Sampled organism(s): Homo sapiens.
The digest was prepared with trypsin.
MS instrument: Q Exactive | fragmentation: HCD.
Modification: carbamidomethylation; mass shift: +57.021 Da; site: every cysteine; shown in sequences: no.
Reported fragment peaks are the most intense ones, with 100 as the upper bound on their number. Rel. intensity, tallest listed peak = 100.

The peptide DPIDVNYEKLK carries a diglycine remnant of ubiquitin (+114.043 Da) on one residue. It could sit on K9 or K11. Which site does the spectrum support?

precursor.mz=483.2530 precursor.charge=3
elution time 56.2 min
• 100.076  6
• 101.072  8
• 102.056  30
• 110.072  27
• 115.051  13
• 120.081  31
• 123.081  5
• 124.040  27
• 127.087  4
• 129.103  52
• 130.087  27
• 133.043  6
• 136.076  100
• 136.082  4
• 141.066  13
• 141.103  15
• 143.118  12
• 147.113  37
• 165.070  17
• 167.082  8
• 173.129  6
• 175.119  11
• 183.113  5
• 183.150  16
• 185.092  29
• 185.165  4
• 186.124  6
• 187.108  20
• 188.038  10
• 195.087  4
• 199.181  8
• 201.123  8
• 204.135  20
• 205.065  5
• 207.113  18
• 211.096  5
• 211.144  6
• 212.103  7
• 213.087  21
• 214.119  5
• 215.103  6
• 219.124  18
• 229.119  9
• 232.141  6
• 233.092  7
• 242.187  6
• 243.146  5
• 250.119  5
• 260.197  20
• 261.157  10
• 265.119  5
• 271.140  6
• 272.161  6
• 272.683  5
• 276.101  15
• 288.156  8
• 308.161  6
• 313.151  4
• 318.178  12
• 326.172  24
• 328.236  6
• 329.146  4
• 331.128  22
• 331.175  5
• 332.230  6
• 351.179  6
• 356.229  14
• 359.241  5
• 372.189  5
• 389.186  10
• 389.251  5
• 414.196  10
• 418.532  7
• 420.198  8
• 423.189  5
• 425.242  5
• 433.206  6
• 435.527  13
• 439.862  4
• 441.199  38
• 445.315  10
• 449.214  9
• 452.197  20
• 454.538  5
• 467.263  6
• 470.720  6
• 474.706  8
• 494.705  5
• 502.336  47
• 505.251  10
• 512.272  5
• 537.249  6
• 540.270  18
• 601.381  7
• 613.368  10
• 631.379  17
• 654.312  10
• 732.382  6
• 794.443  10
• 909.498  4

Site assignment: K9 (DPIDVNYEK[+114.0429]LK). Putting the modification on K9 matches y1 at 147.113 and y2 at 260.197; putting it on K11 does not.

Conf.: 0.99
Peak annotations: [(102.06, "imm E"), (129.10, "y1-H2O"), (130.09, "y1-NH3"), (136.08, "imm Y"), (147.11, "y1"), (185.09, "a2"), (213.09, "b2"), (242.19, "y2-H2O"), (260.20, "y2"), (308.16, "b3-H2O"), (326.17, "b3"), (329.15, "int. DVN"), (423.19, "b4-H2O"), (425.24, "int. PIDV"), (441.20, "b4"), (502.34, "y3"), (512.27, "a5"), (540.27, "b5"), (613.37, "y4-H2O"), (631.38, "y4"), (654.31, "b6"), (794.44, "y5")]